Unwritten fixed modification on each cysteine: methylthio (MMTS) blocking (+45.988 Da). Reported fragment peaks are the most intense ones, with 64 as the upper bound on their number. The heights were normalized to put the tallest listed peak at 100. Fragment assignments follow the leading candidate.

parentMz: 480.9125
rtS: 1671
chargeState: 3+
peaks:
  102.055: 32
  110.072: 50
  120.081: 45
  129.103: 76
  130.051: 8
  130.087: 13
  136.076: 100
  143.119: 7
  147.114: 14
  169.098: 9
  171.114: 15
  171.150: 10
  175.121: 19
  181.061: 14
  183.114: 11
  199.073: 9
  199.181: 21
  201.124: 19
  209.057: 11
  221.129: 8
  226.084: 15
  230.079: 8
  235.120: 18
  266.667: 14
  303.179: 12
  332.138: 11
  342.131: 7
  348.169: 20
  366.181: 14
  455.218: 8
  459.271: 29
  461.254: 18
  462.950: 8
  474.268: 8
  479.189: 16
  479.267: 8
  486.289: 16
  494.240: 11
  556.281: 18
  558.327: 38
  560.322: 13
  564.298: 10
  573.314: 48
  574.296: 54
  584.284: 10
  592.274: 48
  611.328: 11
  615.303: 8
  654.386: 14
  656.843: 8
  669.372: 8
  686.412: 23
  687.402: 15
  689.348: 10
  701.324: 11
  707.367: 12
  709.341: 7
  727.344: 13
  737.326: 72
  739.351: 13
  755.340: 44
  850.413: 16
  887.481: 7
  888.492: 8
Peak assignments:
* 136.076 = Y immonium
* 737.326 = b(6)-H2O
* 110.072 = H immonium
* 592.274 = b(5)
* 573.314 = y(5)
* 755.340 = b(6)
* 102.055 = E immonium
* 459.271 = y(4)
* 175.121 = y(1)
* 235.120 = b(2)
* 556.281 = y(5)-NH3
* 850.413 = b(7)-H2O
* 479.189 = b(4)
* 727.344 = a(6)
* 303.179 = y(2)
* 332.138 = b(3)-H2O
* 669.372 = y(6)-NH3
* 455.218 = internal PDEL
* 342.131 = internal PDE
Leading candidate: HPDELYINGVQR
Posterior probability: 0.99
Modifications: none; Matched intensity: 45%; Bond coverage: 8 of 11; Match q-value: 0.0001; Species: Saccharomyces cerevisiae; Observed mass: 1439.716 Da; Order taken from the database: H1-P2, D3-E4, G9-V10

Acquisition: In terms of species, the sample is from Saccharomyces cerevisiae. The sample: material: mitochondria; method: Orbitrap Exploris 480, DDA positive mode. The protein sample was treated with trypsin for digestion.